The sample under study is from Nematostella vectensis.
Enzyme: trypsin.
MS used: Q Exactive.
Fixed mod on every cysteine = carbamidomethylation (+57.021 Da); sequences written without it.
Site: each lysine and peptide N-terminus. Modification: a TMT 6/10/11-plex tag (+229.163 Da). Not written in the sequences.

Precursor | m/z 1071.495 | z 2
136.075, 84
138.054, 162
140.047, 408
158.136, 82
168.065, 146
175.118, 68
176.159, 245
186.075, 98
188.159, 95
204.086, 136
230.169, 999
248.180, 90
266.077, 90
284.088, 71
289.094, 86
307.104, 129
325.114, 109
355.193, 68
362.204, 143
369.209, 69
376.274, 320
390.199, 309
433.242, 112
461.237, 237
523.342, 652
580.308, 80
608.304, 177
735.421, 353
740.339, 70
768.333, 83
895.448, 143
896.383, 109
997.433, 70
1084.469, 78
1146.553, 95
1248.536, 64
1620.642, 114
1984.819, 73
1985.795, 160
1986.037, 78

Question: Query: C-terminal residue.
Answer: Lysine [K].

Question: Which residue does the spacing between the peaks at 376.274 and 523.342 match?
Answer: With a residue mass of 147.068, phenylalanine (F) matches the gap of 147.068.

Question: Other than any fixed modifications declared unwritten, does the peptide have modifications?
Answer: No modification to report.

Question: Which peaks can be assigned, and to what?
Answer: 376.27 -> y1, 523.34 -> y2, 735.42 -> y4, 895.45 -> y5, 390.20 -> b1, 461.24 -> b2, 608.30 -> b3, 768.33 -> b4, 997.43 -> b6, 1084.47 -> b7, 362.20 -> a1, 433.24 -> a2, 580.31 -> a3, 740.34 -> a4, 289.09 -> CQ internal, 136.08 -> Imm-Y, 230.17 -> intact tag

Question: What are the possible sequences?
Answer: CAFCQTSYCPDFK (confidence 0.99)

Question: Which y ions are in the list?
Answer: y1, y2, y4 and y5.

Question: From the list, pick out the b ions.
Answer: b1, b2, b3, b4, b6 and b7.

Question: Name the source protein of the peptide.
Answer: Coatomer subunit alpha (NEMVEDRAFT_v1g187173, A7S9A4), residues 1185 to 1197.

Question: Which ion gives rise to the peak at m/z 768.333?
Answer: mz=768.333; ion=b4; description=the first 4 residues (CAFC), charge 1+